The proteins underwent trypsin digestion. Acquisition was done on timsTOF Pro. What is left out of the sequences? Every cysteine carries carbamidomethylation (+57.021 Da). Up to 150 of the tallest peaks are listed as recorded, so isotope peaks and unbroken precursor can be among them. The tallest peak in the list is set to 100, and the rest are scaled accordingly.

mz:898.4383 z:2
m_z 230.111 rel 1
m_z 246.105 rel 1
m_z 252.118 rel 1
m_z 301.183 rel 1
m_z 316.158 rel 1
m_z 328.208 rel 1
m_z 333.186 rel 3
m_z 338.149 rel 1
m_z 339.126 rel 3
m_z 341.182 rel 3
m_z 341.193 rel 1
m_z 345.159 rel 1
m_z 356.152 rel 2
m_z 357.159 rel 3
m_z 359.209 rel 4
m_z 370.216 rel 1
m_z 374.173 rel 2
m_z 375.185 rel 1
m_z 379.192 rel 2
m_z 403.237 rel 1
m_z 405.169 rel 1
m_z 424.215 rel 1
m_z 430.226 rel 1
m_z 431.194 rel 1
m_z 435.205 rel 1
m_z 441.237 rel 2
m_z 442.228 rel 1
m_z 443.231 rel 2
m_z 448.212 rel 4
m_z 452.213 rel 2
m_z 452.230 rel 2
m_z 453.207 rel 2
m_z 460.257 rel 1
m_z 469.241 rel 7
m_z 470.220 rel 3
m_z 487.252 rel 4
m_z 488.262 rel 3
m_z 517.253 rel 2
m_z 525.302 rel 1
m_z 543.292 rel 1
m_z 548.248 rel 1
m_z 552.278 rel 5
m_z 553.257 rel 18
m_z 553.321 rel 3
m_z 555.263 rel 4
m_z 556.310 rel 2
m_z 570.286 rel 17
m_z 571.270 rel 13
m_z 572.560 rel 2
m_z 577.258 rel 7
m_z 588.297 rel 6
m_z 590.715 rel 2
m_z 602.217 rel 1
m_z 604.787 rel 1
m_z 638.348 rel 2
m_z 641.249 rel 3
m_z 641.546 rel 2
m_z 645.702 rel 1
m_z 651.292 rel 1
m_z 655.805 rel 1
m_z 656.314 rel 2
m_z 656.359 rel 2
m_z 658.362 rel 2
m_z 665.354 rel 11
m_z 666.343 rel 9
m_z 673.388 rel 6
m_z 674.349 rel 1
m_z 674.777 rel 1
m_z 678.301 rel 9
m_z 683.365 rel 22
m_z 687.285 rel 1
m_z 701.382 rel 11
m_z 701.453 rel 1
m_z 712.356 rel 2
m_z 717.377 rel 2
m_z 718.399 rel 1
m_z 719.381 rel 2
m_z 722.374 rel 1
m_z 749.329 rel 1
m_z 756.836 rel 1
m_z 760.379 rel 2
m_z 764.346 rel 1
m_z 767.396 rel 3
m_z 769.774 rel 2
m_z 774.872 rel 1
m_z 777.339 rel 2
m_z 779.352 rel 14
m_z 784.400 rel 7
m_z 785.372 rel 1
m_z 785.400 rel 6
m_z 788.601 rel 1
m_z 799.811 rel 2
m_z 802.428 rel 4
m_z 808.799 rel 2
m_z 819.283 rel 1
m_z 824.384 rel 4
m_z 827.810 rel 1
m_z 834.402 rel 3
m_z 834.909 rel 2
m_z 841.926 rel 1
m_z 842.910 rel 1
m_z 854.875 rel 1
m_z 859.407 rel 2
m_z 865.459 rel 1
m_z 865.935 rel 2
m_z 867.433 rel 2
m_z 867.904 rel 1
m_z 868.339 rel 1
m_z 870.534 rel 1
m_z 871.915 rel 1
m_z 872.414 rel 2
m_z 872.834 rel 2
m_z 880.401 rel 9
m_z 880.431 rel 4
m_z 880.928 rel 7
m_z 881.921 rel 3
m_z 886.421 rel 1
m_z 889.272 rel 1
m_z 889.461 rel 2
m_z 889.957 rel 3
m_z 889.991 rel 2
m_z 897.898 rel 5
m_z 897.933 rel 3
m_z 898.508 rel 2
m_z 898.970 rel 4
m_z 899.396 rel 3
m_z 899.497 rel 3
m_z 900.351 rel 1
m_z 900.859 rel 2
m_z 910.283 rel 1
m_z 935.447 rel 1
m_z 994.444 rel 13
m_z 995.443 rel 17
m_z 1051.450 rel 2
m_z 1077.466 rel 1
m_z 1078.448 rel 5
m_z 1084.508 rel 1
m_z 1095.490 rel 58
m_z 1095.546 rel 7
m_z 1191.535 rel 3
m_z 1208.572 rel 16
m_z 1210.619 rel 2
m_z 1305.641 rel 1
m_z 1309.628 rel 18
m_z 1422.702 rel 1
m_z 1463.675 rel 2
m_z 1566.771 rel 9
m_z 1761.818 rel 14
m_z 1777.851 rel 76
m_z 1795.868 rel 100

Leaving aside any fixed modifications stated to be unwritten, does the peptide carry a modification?
No.

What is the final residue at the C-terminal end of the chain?
Arginine, i.e. R.

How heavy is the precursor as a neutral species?
That works out to 1794.862 Da: (m/z − 1.00728) × 2.

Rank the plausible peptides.
QTGSLTITNTTTEDTGR - 99%

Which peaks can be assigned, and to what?
- y3 +TGR, 333.186
- y4 +D, 448.212
- y5 +E, 577.258
- y6 +T, 678.301
- y7 +T, 779.352
- y8 +T, 880.401
- y9 +N, 994.444
- y10 +T, 1095.490
- y10++, 548.248
- y11 +I, 1208.572
- y11++, 604.787
- y12 +T, 1309.628
- y13 +L, 1422.702
- y15 +GS, 1566.771
- y16++ +T, 834.402
- b2 +QT, 230.111
- b4 +GS, 374.173
- b5 +L, 487.252
- b6 +T, 588.297
- b7 +I, 701.382
- b8 +T, 802.428
- b14, 1463.675
- y3-NH3, 316.158
- y4-NH3, 431.194
- y10-H2O, 1077.466
- y10-NH3, 1078.448
- y11-NH3, 1191.535
- y15-H2O++, 774.872
- b4-H2O, 356.152
- b5-H2O, 469.241
- b5-NH3, 470.220
- b6-H2O, 570.286
- b6-NH3, 571.270
- b7-H2O, 683.365
- a7, 673.388
- precursor, 1795.868
- int. TITN, 430.226
- y16++ M+1, 834.909

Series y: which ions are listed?
y3, y4, y5, y6, y7, y8, y9, y10, y11, y12, y13, y15 and y16.